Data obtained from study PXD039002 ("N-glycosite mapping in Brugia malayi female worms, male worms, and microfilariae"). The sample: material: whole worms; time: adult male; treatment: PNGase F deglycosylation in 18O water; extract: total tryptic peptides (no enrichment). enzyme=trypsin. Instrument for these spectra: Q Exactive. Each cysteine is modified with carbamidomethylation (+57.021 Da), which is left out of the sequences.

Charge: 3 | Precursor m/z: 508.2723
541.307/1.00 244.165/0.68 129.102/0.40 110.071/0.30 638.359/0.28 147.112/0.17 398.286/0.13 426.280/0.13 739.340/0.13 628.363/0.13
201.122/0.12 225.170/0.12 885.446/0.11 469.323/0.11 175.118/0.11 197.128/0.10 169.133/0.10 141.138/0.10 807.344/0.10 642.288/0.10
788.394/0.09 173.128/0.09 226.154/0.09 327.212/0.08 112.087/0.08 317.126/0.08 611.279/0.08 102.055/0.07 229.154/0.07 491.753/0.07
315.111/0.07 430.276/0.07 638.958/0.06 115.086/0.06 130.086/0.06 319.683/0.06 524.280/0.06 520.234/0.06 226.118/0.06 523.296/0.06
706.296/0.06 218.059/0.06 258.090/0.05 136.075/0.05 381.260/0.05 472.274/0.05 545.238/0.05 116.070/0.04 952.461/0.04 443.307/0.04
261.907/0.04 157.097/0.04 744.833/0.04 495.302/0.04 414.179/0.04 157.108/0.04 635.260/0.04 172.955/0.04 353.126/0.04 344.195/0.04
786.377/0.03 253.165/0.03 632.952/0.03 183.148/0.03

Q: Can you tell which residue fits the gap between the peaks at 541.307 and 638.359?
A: The spacing comes out at 97.052. That corresponds to proline (P), residue mass 97.053.

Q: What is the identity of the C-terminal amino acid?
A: It is lysine (K).

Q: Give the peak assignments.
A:
147.112 y1 +K
244.165 y2 +P
472.274 y4 +LD
628.363 y6 +GV
788.394 y7 +C
885.446 y8 +P
491.753 y9²⁺ +P
327.212 b3 +RLG
426.280 b4 +V
541.307 b5 +D
638.359 b6 +P
319.683 b6²⁺
952.461 b9 +PCG
129.102 y1-H2O
130.086 y1-NH3
226.154 y2-H2O
253.165 b2-NH3
523.296 b5-H2O
524.280 b5-NH3
398.286 a4
157.097 int GV
218.059 int CG
258.090 int PC
315.111 int PCG
317.126 int CGV
414.179 int PCGV
642.288 int PCGVLD
112.087 Imm-R-NH3

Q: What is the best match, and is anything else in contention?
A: RLGVDPPCGVLDPK, probability 0.99

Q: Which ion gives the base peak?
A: At m/z 541.307 the ion is b5, which denotes the first 5 residues (RLGVD), charge 1+.

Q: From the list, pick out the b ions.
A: b3, b4, b5, b6 and b9.

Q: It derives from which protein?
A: Major sperm protein (A0A5S6PMP6), residues 53 to 66; it is shared, with other genes numbering 3.